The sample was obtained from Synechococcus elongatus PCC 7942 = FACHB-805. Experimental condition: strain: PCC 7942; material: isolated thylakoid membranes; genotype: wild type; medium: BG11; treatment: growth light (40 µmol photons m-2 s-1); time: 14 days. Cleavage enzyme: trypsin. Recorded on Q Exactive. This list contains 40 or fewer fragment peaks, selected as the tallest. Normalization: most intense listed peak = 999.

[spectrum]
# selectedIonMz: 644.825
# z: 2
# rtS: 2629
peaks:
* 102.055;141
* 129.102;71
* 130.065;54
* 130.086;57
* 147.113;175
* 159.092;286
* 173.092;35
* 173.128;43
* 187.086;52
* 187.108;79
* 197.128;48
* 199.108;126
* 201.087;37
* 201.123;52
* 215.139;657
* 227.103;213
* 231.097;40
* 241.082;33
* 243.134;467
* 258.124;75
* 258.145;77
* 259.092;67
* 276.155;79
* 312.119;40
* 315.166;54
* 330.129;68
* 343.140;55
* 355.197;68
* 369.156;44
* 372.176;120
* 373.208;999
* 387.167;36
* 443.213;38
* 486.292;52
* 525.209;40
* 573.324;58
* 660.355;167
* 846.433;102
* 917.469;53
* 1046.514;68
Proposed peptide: LEEAWSSIPEK
Assignment confidence: high, 99%
Mods: none
Chemical formula: C58H89N13O20
Intensity explained: 92%
Backbone bonds with an ion: 9 of 10
Protein: Photosystem II CP47 reaction center protein (psbB, P31094)
Taxon: Synechococcus elongatus
Precursor neutral mass: 1287.635 Da
Cleavage: one end was not made by the enzyme
Residues whose order the peaks leave open: L1-E2
Peak assignments:
102.055 → immonium E
129.102 → y(1)-H2O
130.086 → y(1)-NH3
147.113 → y(1)
159.092 → immonium W
173.092 → internal EA-CO
173.128 → internal SI-CO
199.108 → internal PE-CO
201.087 → internal EA
201.123 → internal SI
215.139 → a(2)
227.103 → internal PE
231.097 → internal EE-CO
241.082 → internal EE-H2O
243.134 → b(2)
258.124 → internal AW
258.145 → y(2)-H2O
259.092 → internal EE
276.155 → y(2)
312.119 → internal EEA-H2O
330.129 → internal EEA
355.197 → y(3)-H2O
369.156 → internal EAW-H2O
372.176 → b(3)
373.208 → y(3)
387.167 → internal EAW
443.213 → b(4)
486.292 → y(4)
573.324 → y(5)
660.355 → y(6)
846.433 → y(7)
917.469 → y(8)
1046.514 → y(9)